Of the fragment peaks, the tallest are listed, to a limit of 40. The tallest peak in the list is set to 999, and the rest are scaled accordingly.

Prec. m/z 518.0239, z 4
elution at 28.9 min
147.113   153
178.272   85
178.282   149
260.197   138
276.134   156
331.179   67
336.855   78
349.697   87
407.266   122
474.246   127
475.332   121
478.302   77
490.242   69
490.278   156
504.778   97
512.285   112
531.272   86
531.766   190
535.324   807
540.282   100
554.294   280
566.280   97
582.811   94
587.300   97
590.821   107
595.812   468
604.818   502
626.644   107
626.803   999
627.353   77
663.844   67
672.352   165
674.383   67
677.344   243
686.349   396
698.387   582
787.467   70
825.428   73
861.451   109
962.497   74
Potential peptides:
1. KYSHHRNIATYYGAFIK: almost certain
Mods: none
Molecular formula: C97H141N27O24
Calculated monoisotopic mass: 2068.0643 Da
Precursor mass error: +1.1 ppm
Explained intensity: 55%
Assigned peaks: 147.113 y1; 260.197 y2; 276.134 internal-GAF; 349.697 y6++; 407.266 y3; 478.302 y4; 535.324 y5; 554.294 b9++; 595.812 b10-H2O++; 604.818 b10++; 677.344 b11-H2O++; 686.349 b11++; 698.387 y6; 861.451 y7; 962.497 y8

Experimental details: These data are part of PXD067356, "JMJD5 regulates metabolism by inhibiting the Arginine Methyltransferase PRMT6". Species in the dataset: Homo sapiens and Mus musculus. Recorded for this sample: genotype: JMJD5 wild type. The proteins were cleaved with trypsin. The instrument in this experiment was Orbitrap Fusion Lumos; ions were fragmented by HCD.